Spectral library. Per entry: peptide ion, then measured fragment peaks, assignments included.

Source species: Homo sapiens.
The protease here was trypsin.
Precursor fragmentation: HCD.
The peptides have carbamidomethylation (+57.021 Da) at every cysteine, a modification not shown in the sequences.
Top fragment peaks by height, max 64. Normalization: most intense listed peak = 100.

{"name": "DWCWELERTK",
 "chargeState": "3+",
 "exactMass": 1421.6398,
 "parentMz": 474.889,
 "peaks": [[102.056,15,"imm. E"],[110.072,13],[120.081,89],[127.050,5],[129.102,20,"y(1)-18"],[130.065,34],[130.087,16,"y(1)-17"],[132.081,39],[133.043,28,"imm. C(cam)"],[136.076,16],[143.045,36],[147.113,24,"y(1)"],[158.060,6],[158.084,7],[159.092,28,"imm. W"],[169.076,6],[170.060,14],[173.056,8],[173.129,6],[187.087,22],[187.144,5],[188.049,6],[193.097,11],[215.140,6],[239.082,8],[239.116,5],[245.076,7],[248.161,6,"y(2)"],[256.109,16],[262.663,15],[274.119,100,"a(2)"],[284.104,22,"b(2)-18"],[289.134,5],[302.118,19,"b(2)"],[307.144,30],[319.122,51,"int WC-28"],[323.698,7,"y(5)^2+"],[330.090,5],[336.199,9],[338.182,7],[347.118,19,"int WC"],[379.214,9,"y(6)-18^2+"],[404.263,14,"y(3)"],[420.228,14],[421.223,14],[421.538,9],[439.231,13],[462.145,5,"b(3)"],[463.209,5],[472.746,14,"y(7)-17^2+"],[481.259,24,"y(7)^2+"],[518.297,6],[531.261,7],[533.307,25,"y(4)"],[549.272,12],[552.256,11],[552.765,19,"y(8)-17^2+"],[561.275,76,"y(8)^2+"],[646.390,45,"y(5)"],[664.295,7],[721.319,20],[757.421,12,"y(6)-18"],[775.432,53,"y(6)"],[961.515,10,"y(7)"]]}
Estimated confidence: firm